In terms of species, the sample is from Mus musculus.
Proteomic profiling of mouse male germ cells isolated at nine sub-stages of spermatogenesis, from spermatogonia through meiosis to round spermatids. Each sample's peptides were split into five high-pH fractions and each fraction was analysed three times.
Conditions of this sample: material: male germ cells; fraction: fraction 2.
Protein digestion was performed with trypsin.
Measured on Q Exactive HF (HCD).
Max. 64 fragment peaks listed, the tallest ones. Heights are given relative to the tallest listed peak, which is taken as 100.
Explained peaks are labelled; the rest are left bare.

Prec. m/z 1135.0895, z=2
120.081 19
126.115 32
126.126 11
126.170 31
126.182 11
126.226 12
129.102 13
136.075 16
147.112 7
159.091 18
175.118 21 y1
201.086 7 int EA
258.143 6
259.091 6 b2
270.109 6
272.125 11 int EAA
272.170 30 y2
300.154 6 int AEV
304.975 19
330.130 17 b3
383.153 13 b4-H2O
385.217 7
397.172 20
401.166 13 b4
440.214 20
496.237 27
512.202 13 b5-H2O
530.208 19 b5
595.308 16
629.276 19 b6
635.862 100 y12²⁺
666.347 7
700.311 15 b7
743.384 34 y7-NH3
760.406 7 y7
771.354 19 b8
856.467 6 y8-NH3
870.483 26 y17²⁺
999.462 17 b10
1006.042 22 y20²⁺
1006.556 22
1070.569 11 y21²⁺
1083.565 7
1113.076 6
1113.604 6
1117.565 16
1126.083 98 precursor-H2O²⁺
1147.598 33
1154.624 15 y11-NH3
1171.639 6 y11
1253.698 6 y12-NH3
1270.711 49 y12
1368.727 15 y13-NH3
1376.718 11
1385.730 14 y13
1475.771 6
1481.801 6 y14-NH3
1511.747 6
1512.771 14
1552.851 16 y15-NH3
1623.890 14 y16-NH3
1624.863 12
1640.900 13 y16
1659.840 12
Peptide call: EEAAEVAALDVANIISSTGRPR
Posterior probability: 0.99
PTMs: none
Cleavages seen: 14 of 21
From protein: HIRA-interacting protein 3 (Hirip3, Q8BLH7)
Position in protein: 530-551
Protein's organism: Mus musculus
Neutral mass: 2268.164 Da
Order not shown by the fragments: A12-I15, S16-R20